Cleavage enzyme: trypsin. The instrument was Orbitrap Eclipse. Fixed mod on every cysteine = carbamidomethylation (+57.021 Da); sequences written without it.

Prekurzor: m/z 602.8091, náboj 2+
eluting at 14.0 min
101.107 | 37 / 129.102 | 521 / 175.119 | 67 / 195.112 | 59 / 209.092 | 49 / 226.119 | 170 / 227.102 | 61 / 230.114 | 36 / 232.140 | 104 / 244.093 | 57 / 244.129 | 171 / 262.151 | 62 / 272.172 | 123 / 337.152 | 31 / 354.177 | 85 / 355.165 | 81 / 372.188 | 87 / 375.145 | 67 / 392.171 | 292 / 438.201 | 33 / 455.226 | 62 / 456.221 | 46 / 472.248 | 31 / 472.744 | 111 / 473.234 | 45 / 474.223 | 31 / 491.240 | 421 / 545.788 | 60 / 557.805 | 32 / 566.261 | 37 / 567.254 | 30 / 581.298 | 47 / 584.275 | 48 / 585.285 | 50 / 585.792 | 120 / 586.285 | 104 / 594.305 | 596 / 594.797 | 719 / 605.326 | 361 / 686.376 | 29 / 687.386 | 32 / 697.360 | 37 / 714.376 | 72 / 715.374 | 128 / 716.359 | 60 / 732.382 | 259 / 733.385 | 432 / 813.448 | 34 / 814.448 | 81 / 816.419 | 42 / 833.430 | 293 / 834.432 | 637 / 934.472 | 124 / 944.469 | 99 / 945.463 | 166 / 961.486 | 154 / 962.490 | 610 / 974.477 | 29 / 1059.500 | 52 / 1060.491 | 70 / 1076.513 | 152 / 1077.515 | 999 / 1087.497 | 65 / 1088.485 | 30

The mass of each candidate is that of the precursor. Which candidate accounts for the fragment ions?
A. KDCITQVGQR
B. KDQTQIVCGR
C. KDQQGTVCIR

Selected: B, KDQTQIVCGR.

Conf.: 0.99
Fragment matches: 101.107 a1; 175.119 y1; 226.119 b2-H2O; 227.102 b2-NH3; 232.140 y2; 244.129 b2; 354.177 b3-H2O; 355.165 b3-NH3; 372.188 b3; 375.145 y3-NH3; 392.171 y3; 455.226 b4-H2O; 472.248 y8-H2O 2+; 473.234 b4; 491.240 y4; 714.376 b6; 732.382 y6; 813.448 b7; 833.430 y7; 944.469 y8-NH3; 961.486 y8; 1059.500 y9-NH3; 1076.513 y9